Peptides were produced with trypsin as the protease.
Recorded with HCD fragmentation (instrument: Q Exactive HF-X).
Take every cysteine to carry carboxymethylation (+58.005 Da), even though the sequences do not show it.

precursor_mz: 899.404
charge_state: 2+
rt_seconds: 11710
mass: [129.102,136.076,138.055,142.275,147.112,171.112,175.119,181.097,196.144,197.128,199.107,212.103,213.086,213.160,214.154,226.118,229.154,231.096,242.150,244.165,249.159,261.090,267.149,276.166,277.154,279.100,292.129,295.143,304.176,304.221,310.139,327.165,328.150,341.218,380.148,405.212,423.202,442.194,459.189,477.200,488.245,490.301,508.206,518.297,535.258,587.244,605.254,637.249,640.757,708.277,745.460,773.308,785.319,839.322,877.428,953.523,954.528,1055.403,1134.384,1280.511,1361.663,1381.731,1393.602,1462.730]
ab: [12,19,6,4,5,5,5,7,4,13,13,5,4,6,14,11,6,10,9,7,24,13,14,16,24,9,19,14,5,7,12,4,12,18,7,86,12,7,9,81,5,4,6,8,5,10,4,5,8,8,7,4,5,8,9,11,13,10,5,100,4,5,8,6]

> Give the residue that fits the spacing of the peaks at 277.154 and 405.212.
The distance between the peaks is 128.058, which fits the residue mass of glutamine (Q), 128.059.

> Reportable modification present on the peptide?
Nope.

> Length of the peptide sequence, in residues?
It contains 15 residues.

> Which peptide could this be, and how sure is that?
  LYQIPQTDMAECAEK (confidence 0.99)

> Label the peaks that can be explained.
129.10 (y1-H2O), 136.08 (imm. Y), 147.11 (y1), 249.16 (a2), 277.15 (b2), 327.17 (internal PQT), 405.21 (b3), 442.19 (internal PQTD), 490.30 (a4), 508.21 (y4), 518.30 (b4), 637.25 (y5), 640.76 (y11++), 839.32 (y7), 1055.40 (y9), 1280.51 (y11), 1393.60 (y12)

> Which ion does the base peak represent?
Peak m/z 1280.511 -> y11: the last 11 residues (PQTDMAECAEK), charge 1+.

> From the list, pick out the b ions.
b2, b3 and b4.

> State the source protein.
Neurofibromin (Nf1, Q04690, Mus musculus), residues 234 to 248; number of other genes with the same peptide: 1.

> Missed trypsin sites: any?
None present.